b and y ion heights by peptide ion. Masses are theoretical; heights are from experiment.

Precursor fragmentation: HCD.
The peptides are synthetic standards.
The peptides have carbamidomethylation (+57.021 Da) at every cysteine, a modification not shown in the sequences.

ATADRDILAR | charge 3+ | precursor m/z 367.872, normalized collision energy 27
  [856.452, 1] (b8)
  [743.368, 1] (b7)
  [630.284, 2] (b6)
  [587.351, 5] (y5)
  [515.786, 52] (y9 2+)
  [472.324, 6] (y4)
  [465.262, 100] (y8 2+)
  [429.743, 12] (y7 2+)
  [372.230, 17] (y6 2+)
  [359.240, 9] (y3)
  [315.646, 1] (b6 2+)
  [246.156, 6] (y2)
  [180.124, 1] (y3 2+)
  [175.119, 12] (y1)
  [173.092, 10] (b2)

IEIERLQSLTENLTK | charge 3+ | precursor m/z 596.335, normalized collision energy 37
  [1426.754, 7] (b12)
  [1146.636, 3] (y10)
  [1082.620, 1] (b9)
  [1033.552, 2] (y9)
  [969.536, 18] (b8)
  [905.494, 15] (y8)
  [882.504, 5] (b7)
  [837.457, 61] (y14 2+)
  [818.462, 7] (y7)
  [772.936, 100] (y13 2+)
  [770.422, 7] (b13 2+)
  [754.446, 2] (b6)
  [716.394, 24] (y12 2+)
  [713.880, 4] (b12 2+)
  [705.378, 34] (y6)
  [651.872, 11] (y11 2+)
  [641.362, 14] (b5)
  [604.330, 14] (y5)
  [485.272, 2] (b8 2+)
  [475.287, 27] (y4)
  [441.756, 1] (b7 2+)
  [361.245, 23] (y3)
  [356.218, 1] (b3)
  [321.184, 1] (b5 2+)
  [248.160, 88] (y2)
  [243.134, 98] (b2)
  [147.113, 48] (y1)

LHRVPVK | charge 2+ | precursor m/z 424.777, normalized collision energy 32
  [702.441, 53] (b6)
  [598.404, 28] (y5)
  [506.320, 37] (b4)
  [407.251, 31] (b3)
  [368.235, 63] (y6 2+)
  [351.724, 20] (b6 2+)
  [343.234, 8] (y3)
  [302.190, 88] (b5 2+)
  [253.664, 9] (b4 2+)
  [251.150, 18] (b2)
  [147.113, 100] (y1)

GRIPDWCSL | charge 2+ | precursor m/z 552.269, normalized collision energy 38
  [972.436, 2] (b8)
  [885.404, 8] (b7)
  [725.373, 20] (b6)
  [539.294, 100] (b5)
  [443.205, 2] (b7 2+)
  [379.165, 2] (y3)
  [363.190, 1] (b6 2+)
  [327.214, 13] (b3)
  [219.134, 24] (y2)
  [214.130, 16] (b2)
  [132.102, 27] (y1)

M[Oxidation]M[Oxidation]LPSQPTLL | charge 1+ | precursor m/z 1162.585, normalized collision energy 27
  [1031.490, 31] (b9)
  [868.514, 33] (y8)
  [755.430, 100] (y7)
  [720.305, 95] (b6)
  [571.345, 10] (y5)
  [443.286, 22] (y4)
  [408.162, 56] (b3)
  [295.078, 23] (b2)

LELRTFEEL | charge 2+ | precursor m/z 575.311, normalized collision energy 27
  [1036.531, 19] (y8)
  [1018.520, 87] (b8)
  [907.488, 55] (y7)
  [889.478, 100] (b7)
  [794.404, 9] (y6)
  [760.435, 21] (b6)
  [613.367, 6] (b5)
  [512.319, 8] (b4)
  [509.764, 10] (b8 2+)
  [445.243, 11] (b7 2+)
  [390.187, 2] (y3)
  [380.721, 1] (b6 2+)
  [356.218, 1] (b3)
  [261.145, 6] (y2)
  [243.134, 81] (b2)
  [132.102, 37] (y1)

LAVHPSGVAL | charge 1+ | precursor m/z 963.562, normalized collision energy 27
  [832.468, 46] (b9)
  [779.441, 12] (y8)
  [761.430, 52] (b8)
  [680.373, 39] (y7)
  [662.362, 34] (b7)
  [605.341, 9] (b6)
  [543.314, 82] (y6)
  [421.256, 100] (b4)

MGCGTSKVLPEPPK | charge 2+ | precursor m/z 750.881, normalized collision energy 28
  [1257.597, 3] (b12)
  [1160.544, 49] (b11)
  [1152.662, 8] (y11)
  [1095.641, 4] (y10)
  [994.593, 9] (y9)
  [934.448, 33] (b9)
  [907.561, 6] (y8)
  [821.364, 12] (b8)
  [779.466, 8] (y7)
  [722.296, 5] (b7)
  [685.361, 14] (y13 2+)
  [680.398, 9] (y6)
  [656.850, 16] (y12 2+)
  [629.302, 3] (b12 2+)
  [580.776, 2] (b11 2+)
  [576.835, 3] (y11 2+)
  [567.314, 21] (y5)
  [507.169, 1] (b5)
  [467.728, 2] (b9 2+)
  [349.100, 5] (b3)
  [341.218, 100] (y3)
  [244.166, 16] (y2)
  [189.069, 2] (b2)
  [147.113, 7] (y1)

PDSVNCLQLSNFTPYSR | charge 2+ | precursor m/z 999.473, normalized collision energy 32
  [1900.886, 1] (y16)
  [1785.859, 2] (y15)
  [1698.827, 3] (y14)
  [1599.758, 29] (y13)
  [1485.715, 22] (y12)
  [1375.631, 2] (b12)
  [1325.685, 29] (y11)
  [1212.601, 53] (y10)
  [1114.520, 2] (b10)
  [1084.542, 56] (y9)
  [1027.488, 4] (b9)
  [971.458, 71] (y8)
  [914.404, 9] (b8)
  [884.426, 24] (y7)
  [786.345, 6] (b7)
  [770.383, 16] (y6)
  [673.261, 12] (b6)
  [623.315, 26] (y5)
  [522.267, 100] (y4)
  [513.230, 24] (b5)
  [425.214, 5] (y3)
  [399.187, 13] (b4)
  [300.119, 51] (b3)
  [262.151, 9] (y2)
  [213.087, 30] (b2)
  [175.119, 12] (y1)

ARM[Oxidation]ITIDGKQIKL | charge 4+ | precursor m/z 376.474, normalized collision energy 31
  [801.483, 64] (y7)
  [686.456, 28] (y6)
  [629.434, 4] (y5)
  [589.313, 19] (b5)
  [508.311, 23] (y9 2+)
  [501.340, 12] (y4)
  [488.265, 47] (b4)
  [457.787, 32] (y8 2+)
  [401.245, 57] (y7 2+)
  [376.904, 4] (y10 3+)
  [375.181, 86] (b3)
  [373.281, 10] (y3)
  [343.732, 35] (y6 2+)
  [315.221, 4] (y5 2+)
  [295.160, 47] (b5 2+)
  [260.197, 49] (y2)
  [228.146, 61] (b2)
  [188.094, 34] (b3 2+)
  [187.144, 100] (y3 2+)
  [132.102, 24] (y1)

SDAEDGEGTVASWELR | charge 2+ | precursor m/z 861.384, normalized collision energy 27
  [1448.665, 9] (y13)
  [1319.623, 47] (y12)
  [1204.596, 47] (y11)
  [1147.574, 17] (y10)
  [1119.444, 3] (b12)
  [1018.532, 100] (y9)
  [961.510, 25] (y8)
  [862.306, 5] (b9)
  [860.462, 41] (y7)
  [761.394, 73] (y6)
  [761.258, 4] (b8)
  [760.355, 7] (y14 2+)
  [724.836, 3] (y13 2+)
  [704.237, 16] (b7)
  [690.357, 52] (y5)
  [603.325, 18] (y4)
  [575.194, 8] (b6)
  [518.173, 17] (b5)
  [417.246, 16] (y3)
  [403.146, 19] (b4)
  [288.203, 14] (y2)
  [274.103, 34] (b3)
  [203.066, 19] (b2)
  [175.119, 12] (y1)

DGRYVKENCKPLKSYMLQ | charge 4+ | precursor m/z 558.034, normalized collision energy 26
  [985.485, 2] (b16 2+)
  [979.528, 2] (y8)
  [794.917, 3] (b13 2+)
  [730.869, 2] (b12 2+)
  [719.383, 2] (b6)
  [695.020, 100] (b17 3+)
  [691.352, 1] (y11 2+)
  [686.361, 9] (y16 3+)
  [657.326, 62] (b16 3+)
  [625.801, 6] (b10 2+)
  [613.645, 7] (b15 3+)
  [591.289, 2] (b5)
  [561.753, 2] (b9 2+)
  [530.280, 3] (b13 3+)
  [490.268, 2] (y8 2+)
  [481.738, 2] (b8 2+)
  [424.717, 2] (b7 2+)
  [260.160, 12] (y2)
  [147.076, 68] (y1)

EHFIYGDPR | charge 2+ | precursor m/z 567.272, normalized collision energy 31
  [867.436, 10] (y7)
  [862.373, 6] (b7)
  [747.346, 1] (b6)
  [720.367, 5] (y6)
  [690.325, 2] (b5)
  [607.283, 4] (y5)
  [527.261, 6] (b4)
  [502.751, 1] (y8 2+)
  [444.220, 1] (y4)
  [414.177, 23] (b3)
  [272.172, 100] (y2)
  [267.109, 21] (b2)
  [175.119, 5] (y1)